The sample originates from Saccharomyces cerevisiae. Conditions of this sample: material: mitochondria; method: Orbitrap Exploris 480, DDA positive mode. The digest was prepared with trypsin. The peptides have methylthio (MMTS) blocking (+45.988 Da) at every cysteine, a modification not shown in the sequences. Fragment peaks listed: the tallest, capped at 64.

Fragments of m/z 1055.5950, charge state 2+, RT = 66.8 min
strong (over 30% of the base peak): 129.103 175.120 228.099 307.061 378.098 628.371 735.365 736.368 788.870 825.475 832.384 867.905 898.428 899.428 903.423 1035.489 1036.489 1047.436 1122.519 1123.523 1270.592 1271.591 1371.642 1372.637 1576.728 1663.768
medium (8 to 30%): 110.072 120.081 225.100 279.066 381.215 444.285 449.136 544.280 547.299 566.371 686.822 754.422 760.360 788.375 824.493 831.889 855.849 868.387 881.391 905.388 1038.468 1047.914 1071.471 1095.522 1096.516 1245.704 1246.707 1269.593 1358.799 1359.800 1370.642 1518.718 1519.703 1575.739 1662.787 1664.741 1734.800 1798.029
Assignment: DAKPIEVLGTYVPVPSPVTK
Certainty: 60%
Other candidates: none of these 40%
Ions assigned: 444.285: y4, 628.371: y6, 824.493: y8, 129.103: y1-H2O